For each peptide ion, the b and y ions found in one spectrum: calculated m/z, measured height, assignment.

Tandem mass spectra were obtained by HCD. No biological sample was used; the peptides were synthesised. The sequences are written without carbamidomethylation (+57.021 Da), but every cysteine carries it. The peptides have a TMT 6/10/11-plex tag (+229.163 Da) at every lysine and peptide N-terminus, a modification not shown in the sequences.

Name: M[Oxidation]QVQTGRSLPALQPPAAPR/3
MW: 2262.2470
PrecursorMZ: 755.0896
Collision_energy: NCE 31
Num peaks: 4
608.352 100 y6
828.459 100 b13 2+
944.032 33 y18 2+
1017.584 100 y10

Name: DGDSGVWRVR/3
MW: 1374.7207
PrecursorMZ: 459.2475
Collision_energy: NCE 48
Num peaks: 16
175.119 90 y1
215.648 3 y3 2+
274.187 34 y2
308.688 6 y4 2+
345.197 30 b1
358.222 4 y5 2+
386.732 5 y6 2+
402.219 40 b2
430.248 28 y7 2+
516.273 7 y9 2+
517.246 100 b3
604.278 28 b4
616.368 6 y4
661.299 34 b5
760.367 3 b6
772.458 1 y6

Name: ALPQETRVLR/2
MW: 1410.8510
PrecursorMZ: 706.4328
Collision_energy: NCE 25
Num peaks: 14
175.119 96 y1
288.203 11 y2
301.207 37 b1
387.271 15 y3
414.291 100 b2
499.791 16 y8 2+
556.333 21 y9 2+
619.377 26 b9 2+
644.420 70 y5
768.445 83 b5
998.574 95 y8
1025.594 9 b7
1111.658 18 y9
1237.747 89 b9

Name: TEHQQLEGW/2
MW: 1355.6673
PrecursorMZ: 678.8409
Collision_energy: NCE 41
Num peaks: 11
205.097 11 y1
262.119 9 y2
331.218 12 b1
363.193 77 b4 2+
427.222 30 b5 2+
460.260 82 b2
483.764 1 b6 2+
597.319 100 b3
725.378 30 b4
853.437 7 b5
966.521 1 b6

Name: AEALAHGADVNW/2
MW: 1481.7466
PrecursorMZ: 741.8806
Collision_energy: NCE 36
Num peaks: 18
205.097 2 y1
301.207 3 b1
319.140 4 y2
411.737 26 b6 2+
430.250 8 b2
440.248 39 b7 2+
475.766 14 b8 2+
501.287 22 b3
533.280 98 b9 2+
582.814 6 b10 2+
614.371 51 b4
639.836 8 b11 2+
685.408 100 b5
798.353 2 y7
822.467 7 b6
879.489 3 b7
950.526 1 b8
1065.553 7 b9

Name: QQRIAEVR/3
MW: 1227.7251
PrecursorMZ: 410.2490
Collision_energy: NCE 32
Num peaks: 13
175.119 37 y1
274.187 87 y2
321.698 23 b3 2+
358.229 20 b1
378.240 5 b4 2+
403.230 11 y3
413.758 17 b5 2+
436.259 3 y7 2+
474.267 42 y4
478.280 100 b6 2+
486.287 12 b2
527.814 13 b7 2+
587.351 23 y5

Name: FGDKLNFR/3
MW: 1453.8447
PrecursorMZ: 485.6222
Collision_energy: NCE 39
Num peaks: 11
175.119 42 y1
322.187 11 y2
377.239 8 b1
434.260 5 b2
436.230 4 y3
453.776 100 b4 2+
510.318 29 b5 2+
511.303 5 y6 2+
539.814 20 y7 2+
549.287 44 b3
567.340 60 b6 2+

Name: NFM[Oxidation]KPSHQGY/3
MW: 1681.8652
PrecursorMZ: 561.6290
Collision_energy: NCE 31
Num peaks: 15
182.081 19 y1
239.103 6 y2
344.213 6 b1
367.161 15 y3
491.282 7 b2
498.291 59 b4 2+
504.220 9 y4
546.817 5 b5 2+
590.333 45 b6 2+
591.252 4 y5
638.317 4 b3
658.863 100 b7 2+
688.305 14 y6
722.892 6 b8 2+
1045.563 2 y7

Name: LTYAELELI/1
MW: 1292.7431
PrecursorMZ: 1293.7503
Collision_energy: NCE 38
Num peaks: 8
343.254 64 b1
444.302 77 b2
607.365 63 b3
678.402 66 b4
807.445 100 b5
920.529 27 b6
1049.572 29 b7
1162.656 2 b8

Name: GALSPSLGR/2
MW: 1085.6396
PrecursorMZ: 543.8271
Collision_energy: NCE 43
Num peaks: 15
175.119 64 y1
232.140 15 y2
287.192 24 b1
345.224 9 y3
358.229 51 b2
432.257 4 y4
471.313 61 b3
529.309 31 y5
558.345 100 b4
616.341 17 y6
655.398 2 b5
729.425 13 y7
742.430 47 b6
800.462 8 y8
855.514 5 b7

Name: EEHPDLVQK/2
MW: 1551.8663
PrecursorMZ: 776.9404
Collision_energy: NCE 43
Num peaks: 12
359.213 57 b1
376.276 39 y1
419.201 9 b5 2+
488.255 100 b2
504.334 43 y2
603.403 19 y3
625.314 61 b3
716.487 29 y4
837.394 34 b5
928.567 52 y6
950.478 18 b6
1049.547 7 b7

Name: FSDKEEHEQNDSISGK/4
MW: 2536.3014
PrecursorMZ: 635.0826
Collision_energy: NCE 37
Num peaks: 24
376.276 11 y1
433.297 32 y2
444.571 14 b7 3+
468.781 3 b4 2+
487.586 15 b8 3+
520.329 100 y3
530.272 19 b9 3+
533.303 19 b5 2+
568.286 14 b10 3+
579.298 9 b3
597.824 49 b6 2+
606.628 31 b11 3+
633.413 19 y4
666.353 36 b7 2+
720.445 16 y5
730.875 32 b8 2+
794.904 6 b9 2+
835.472 7 y6
851.925 4 b10 2+
909.439 9 b11 2+
949.515 7 y7
952.955 4 b12 2+
1077.574 2 y8
1194.641 2 b6

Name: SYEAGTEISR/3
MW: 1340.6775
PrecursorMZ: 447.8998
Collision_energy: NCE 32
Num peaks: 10
175.119 42 y1
262.151 15 y2
375.235 27 y3
480.266 100 b2
504.278 24 y4
605.325 22 y5
609.308 46 b3
662.347 69 y6
733.384 26 y7
862.427 6 y8

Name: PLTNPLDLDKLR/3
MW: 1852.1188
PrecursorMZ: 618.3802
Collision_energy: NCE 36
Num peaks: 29
175.119 23 y1
288.203 3 y2
323.234 52 y3 2+
327.223 1 b1
380.748 5 y4 2+
437.290 100 y5 2+
440.307 13 b2
494.803 4 y6 2+
541.355 13 b3
599.871 16 y8 2+
645.461 10 y3
655.398 57 b4
656.893 6 y9 2+
707.417 13 y10 2+
752.450 1 b5
760.488 5 y4
763.959 5 y11 2+
783.469 10 b10 2+
840.011 17 b11 2+
865.534 4 b6
873.572 11 y5
980.561 40 b7
988.599 13 y6
1093.646 1 b8
1198.736 20 y8
1208.672 15 b9
1312.779 6 y9
1413.826 5 y10
1526.910 2 y11